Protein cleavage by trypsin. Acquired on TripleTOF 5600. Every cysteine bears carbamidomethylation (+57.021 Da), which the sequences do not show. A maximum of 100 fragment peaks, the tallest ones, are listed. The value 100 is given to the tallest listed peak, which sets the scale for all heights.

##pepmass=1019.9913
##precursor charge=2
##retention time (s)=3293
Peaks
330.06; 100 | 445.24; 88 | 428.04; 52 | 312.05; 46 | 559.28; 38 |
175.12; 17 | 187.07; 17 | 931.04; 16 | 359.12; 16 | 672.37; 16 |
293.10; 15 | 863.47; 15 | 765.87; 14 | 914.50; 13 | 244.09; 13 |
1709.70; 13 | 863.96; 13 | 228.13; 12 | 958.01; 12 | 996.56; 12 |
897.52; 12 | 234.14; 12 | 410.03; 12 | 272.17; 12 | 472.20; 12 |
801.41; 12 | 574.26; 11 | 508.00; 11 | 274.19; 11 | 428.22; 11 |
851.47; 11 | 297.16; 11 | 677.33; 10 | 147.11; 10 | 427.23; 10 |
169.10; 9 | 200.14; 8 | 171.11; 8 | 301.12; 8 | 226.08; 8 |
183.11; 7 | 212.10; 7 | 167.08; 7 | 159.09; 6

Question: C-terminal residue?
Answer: K, that is, lysine.

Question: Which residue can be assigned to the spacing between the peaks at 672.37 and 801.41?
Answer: The interval measures 129.04 and matches glutamate (E), residue mass 129.04.

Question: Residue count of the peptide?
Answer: The peptide is 19 residues long.

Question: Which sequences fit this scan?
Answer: IGEGDQFSSGFIEINPNSK (99%)

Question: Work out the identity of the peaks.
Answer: 147.11 -> y1; 171.11 -> b2; 226.08 -> int GEG-H2O; 234.14 -> y2; 244.09 -> int GEG; 359.12 -> int GEGD; 427.23 -> y4-H2O; 428.22 -> y4-NH3; 445.24 -> y4; 472.20 -> b5; 559.28 -> y5; 672.37 -> y6; 801.41 -> y7; 914.50 -> y8

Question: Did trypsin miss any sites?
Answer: None were missed.